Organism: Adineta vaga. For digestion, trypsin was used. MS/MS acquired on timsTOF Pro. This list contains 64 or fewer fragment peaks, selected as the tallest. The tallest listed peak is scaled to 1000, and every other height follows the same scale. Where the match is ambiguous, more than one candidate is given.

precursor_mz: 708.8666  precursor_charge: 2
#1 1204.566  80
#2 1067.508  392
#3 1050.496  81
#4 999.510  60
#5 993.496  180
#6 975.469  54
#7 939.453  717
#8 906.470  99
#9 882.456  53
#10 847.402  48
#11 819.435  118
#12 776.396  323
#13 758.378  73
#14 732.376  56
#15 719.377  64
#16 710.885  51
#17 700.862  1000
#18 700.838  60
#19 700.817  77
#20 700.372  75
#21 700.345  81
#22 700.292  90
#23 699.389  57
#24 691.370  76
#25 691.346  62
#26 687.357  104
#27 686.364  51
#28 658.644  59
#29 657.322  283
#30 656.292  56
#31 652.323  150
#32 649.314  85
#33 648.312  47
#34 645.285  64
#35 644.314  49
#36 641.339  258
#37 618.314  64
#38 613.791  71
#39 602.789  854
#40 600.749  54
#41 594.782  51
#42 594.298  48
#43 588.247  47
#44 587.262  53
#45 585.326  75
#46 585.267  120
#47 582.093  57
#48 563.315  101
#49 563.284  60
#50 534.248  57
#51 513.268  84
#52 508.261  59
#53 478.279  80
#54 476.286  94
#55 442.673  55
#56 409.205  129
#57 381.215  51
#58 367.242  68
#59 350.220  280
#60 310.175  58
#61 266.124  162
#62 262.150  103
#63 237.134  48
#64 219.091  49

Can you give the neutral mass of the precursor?
Computed: 1415.719 Da. Method: (m/z − 1.00728) × 2.

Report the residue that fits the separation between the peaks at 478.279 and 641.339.
The spacing of 163.060 matches tyrosine (Y), whose residue mass is 163.063.

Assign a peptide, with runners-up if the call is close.
* LVHQYGTGGDTLR | near certain

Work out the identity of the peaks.
* 237.134 = internal VH
* 266.124 = internal HQ
* 350.220 = b3
* 478.279 = b4
* 602.789 = y11++
* 618.314 = y6
* 641.339 = b5
* 652.323 = y12++
* 700.345 = prec-NH3++
* 719.377 = y7
* 758.378 = y8-H2O
* 776.396 = y8
* 939.453 = y9
* 1050.496 = y10-NH3
* 1067.508 = y10
* 1204.566 = y11

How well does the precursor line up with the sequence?
The calculated value is m/z 708.8651, and the resulting error is +2.1 ppm.

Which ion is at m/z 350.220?
m/z 350.220, ion b3, the first 3 residues (LVH), charge 1+.

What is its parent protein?
P-type Ca(2+) transporter (EDS130_LOCUS5123, A0A813SYR2, Adineta ricciae), residues 59 to 71 (other genes whose proteins hold it: 5).